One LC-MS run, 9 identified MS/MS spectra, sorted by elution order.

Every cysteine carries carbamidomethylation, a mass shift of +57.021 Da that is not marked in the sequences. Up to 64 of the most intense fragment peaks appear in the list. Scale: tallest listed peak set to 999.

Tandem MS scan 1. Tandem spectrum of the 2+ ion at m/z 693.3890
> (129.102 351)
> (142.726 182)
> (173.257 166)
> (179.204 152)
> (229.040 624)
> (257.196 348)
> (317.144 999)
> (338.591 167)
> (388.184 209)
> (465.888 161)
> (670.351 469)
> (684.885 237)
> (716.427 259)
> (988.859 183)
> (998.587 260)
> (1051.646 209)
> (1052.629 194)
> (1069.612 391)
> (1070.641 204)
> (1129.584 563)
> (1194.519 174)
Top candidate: KKTSATVGPKAPSGG
Confidence: strong, 90%
Marked peaks: 317.144 [y4+], 1129.584 [y13+], 670.351 [y8+], 257.196 [b2+], 998.587 [b10+], 716.427 [b7+], 684.885 [precursor-NH3++], 388.184 [y5+]

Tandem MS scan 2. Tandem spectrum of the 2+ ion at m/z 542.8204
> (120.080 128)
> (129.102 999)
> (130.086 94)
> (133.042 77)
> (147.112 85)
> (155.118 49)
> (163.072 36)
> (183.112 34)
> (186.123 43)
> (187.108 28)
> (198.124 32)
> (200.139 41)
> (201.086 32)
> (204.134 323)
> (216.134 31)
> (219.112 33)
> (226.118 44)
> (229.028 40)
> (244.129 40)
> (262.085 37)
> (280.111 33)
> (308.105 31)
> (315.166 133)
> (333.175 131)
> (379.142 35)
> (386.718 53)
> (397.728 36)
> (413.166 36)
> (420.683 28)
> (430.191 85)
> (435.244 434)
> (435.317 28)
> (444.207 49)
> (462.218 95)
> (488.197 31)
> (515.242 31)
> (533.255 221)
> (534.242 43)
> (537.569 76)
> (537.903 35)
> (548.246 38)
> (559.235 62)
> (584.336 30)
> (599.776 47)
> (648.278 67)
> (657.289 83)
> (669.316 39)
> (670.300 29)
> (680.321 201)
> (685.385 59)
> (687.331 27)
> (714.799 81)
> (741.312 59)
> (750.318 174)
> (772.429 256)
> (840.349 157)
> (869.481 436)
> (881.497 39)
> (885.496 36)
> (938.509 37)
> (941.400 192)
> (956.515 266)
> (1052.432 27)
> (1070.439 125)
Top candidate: KATVTPSPVKG
Confidence: strong, 90%
Marked peaks: 204.134 [y2+], 685.385 [b7+], 186.123 [y2-H2O+], 200.139 [b2+], 881.497 [b9+], 885.496 [y9+], 183.112 [b2-NH3+], 584.336 [y6+], 187.108 [y2-NH3+]
Probable second peptide in the scan: KADDKETCFAEEGK (3+), giving 147.112 [y1+], 315.166 [b3+], 333.175 [y3+], 430.191 [b4+], 462.218 [y4+], 533.255 [y5+], 680.321 [y6+], 687.331 [b6+], 840.349 [y7+], 941.400 [y8+], 1070.439 [y9+]

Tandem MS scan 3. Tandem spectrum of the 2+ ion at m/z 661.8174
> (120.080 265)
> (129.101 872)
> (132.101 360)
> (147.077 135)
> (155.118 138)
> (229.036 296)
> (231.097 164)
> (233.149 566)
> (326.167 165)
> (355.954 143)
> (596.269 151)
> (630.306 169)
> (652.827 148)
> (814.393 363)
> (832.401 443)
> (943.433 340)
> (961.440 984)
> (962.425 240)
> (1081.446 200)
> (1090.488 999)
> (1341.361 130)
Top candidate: KGLSEDTTEETL
Confidence: strong, 90%
Marked peaks: 1090.488 [b10+], 961.440 [b9+], 233.149 [y2+], 832.401 [b8+], 814.393 [b8-H2O+], 132.101 [y1+], 943.433 [b9-H2O+], 630.306 [b6+], 231.097 [internal TE], 596.269 [b11++]

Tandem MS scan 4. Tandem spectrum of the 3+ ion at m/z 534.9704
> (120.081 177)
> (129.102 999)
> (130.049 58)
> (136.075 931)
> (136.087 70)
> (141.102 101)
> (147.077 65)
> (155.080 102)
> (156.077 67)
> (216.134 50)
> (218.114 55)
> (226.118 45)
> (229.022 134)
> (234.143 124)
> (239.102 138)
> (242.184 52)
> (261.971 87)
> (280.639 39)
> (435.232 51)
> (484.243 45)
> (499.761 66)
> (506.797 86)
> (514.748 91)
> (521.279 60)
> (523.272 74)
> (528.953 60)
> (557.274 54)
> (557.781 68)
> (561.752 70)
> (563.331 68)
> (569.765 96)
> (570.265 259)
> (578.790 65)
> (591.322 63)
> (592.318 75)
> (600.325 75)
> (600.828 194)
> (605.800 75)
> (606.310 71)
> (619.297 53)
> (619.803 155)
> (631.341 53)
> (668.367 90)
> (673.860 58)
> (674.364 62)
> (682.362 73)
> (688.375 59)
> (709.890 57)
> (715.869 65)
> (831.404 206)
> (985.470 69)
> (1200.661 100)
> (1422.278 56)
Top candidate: KIRTAVGSAQLLM(+15.99)AQ
Confidence: strong, 90%
Marked peaks: 506.797 [b10++], 563.331 [b11++], 147.077 [y1+], 591.322 [y5+], 130.049 [y1-NH3+], 218.114 [y2+], 242.184 [b2+]

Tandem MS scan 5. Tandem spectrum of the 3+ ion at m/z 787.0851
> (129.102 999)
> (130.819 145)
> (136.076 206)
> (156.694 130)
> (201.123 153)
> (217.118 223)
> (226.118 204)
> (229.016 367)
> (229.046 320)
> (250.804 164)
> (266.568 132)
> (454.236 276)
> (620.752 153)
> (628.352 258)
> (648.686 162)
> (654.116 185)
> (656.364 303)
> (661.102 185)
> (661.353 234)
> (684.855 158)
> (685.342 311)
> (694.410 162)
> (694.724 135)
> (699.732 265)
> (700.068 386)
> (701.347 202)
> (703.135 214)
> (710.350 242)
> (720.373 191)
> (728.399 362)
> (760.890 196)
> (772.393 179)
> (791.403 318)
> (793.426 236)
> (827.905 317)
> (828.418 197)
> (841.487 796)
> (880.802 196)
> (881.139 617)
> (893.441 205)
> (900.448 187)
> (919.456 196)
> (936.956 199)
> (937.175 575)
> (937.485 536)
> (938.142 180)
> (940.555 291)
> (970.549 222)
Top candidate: KWIDIHNPATNEVIGRVPQAT
Confidence: strong, 90%
Marked peaks: 841.487 [y8+], 728.399 [y7+], 656.364 [b5+], 940.555 [y9+], 454.236 [b7++], 710.350 [b12++], 793.426 [b6+], 701.347 [b12-H2O++]

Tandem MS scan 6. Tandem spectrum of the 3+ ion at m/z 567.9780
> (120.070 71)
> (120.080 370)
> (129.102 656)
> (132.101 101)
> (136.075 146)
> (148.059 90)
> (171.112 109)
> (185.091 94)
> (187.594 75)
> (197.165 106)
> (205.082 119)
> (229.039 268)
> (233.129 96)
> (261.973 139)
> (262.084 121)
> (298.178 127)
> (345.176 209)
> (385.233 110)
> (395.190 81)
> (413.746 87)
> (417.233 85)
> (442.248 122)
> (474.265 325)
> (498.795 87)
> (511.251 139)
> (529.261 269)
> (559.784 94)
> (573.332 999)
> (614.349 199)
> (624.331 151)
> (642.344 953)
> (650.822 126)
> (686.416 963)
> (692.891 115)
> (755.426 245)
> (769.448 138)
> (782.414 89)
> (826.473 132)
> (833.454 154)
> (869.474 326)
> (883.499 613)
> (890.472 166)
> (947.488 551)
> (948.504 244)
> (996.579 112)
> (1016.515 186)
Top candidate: KTDPSILGGM(+15.99)IVRIGE
Confidence: very strong, 99%
Marked peaks: 573.332 [y5+], 686.416 [y6+], 642.344 [b6+], 883.499 [y9-CH4SO+], 947.488 [y9+], 869.474 [b9+], 474.265 [y4+], 529.261 [b5+], 755.426 [b7+], 345.176 [b3+], 614.349 [a6+], 1016.515 [b10+], 890.472 [y8+], 833.454 [y7+], 624.331 [b6-H2O+], 511.251 [b5-H2O+], 826.473 [y8-CH4SO+], 262.084 [internal GGM(+15.99)], 205.082 [y2+], 692.891 [b13++], 996.579 [y10-CH4SO+], 385.233 [y7-CH4SO++], 171.112 [internal LG], 185.091 [internal PS], 148.059 [y1+], 417.233 [y7++]

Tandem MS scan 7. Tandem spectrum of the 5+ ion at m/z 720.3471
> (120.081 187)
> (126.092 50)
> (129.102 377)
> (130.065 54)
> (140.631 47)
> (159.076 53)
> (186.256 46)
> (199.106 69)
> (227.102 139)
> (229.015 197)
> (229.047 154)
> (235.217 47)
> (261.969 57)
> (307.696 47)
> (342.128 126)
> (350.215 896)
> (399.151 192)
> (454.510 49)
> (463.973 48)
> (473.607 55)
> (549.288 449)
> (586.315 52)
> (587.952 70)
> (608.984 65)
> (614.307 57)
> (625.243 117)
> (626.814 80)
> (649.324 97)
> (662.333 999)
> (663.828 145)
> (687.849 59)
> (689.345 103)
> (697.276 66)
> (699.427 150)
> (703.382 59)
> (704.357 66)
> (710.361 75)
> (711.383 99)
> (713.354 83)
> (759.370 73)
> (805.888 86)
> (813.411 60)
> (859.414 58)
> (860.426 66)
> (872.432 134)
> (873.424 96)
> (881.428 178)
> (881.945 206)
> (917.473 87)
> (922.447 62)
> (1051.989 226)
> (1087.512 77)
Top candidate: KIEDYFPEFARYTTPEDATPEPGEDPRVTRA
Confidence: strong, 90%
Marked peaks: 662.333 [y12++], 350.215 [y6++], 549.288 [y10++], 1051.989 [b17++], 399.151 [internal PGED], 120.081 [imm(F)], 881.428 [b14++], 699.427 [y6+], 227.102 [internal PE], 872.432 [b14-H2O++], 342.128 [internal PED], 625.243 [internal PEPGED], 649.324 [b5+], 805.888 [y15++], 1087.512 [b18++], 587.952 [b14+++], 199.106 [internal TP], 704.357 [y13-NH3++], 859.414 [y23+++]

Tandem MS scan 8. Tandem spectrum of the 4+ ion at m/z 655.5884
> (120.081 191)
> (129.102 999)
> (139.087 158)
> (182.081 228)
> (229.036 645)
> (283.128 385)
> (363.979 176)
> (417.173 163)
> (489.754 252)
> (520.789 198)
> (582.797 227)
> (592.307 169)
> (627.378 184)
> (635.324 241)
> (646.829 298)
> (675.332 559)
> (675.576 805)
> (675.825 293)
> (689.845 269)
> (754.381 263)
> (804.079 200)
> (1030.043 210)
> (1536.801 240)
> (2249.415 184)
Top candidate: KGGIRYSTDVSVDEVKALASLM(+15.99)TY
Confidence: strong, 90%
Marked peaks: 283.128 [y2+], 689.845 [b13++], 754.381 [b14++], 489.754 [b9++], 182.081 [y1+], 582.797 [b11++], 1030.043 [b20-H2O++]

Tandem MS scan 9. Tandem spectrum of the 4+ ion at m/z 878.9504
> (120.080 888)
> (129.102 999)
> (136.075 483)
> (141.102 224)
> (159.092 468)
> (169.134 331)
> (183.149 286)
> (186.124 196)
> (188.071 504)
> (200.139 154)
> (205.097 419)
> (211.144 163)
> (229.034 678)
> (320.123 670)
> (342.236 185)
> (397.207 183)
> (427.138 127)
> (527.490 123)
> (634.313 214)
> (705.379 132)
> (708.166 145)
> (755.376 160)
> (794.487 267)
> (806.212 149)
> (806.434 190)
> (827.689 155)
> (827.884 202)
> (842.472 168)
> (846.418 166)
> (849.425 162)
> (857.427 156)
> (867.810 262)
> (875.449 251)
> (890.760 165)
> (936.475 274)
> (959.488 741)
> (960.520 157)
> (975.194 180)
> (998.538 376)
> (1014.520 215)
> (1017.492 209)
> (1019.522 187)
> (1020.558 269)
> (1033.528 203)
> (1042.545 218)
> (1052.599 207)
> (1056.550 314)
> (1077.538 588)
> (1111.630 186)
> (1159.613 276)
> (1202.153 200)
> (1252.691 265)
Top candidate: KYLTWASRQEPSQGTTTFAVTSILRVAAEDW
Confidence: strong, 90%
Marked peaks: 120.080 [imm(F)], 959.488 [y8+], 320.123 [y2+], 1077.538 [b19++], 136.075 [imm(Y)], 159.092 [imm(W)], 205.097 [y1+], 998.538 [b27+++], 1159.613 [y10+], 1033.528 [y19++], 846.418 [y7+]

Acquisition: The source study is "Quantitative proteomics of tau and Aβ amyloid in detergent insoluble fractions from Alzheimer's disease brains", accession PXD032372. The sample analysed here came from Homo sapiens. Conditions of this sample: material: frontal cortex; clinical group: Alzheimer's disease. Cleavage enzyme: Lys-N. These are HCD spectra acquired on Orbitrap Eclipse.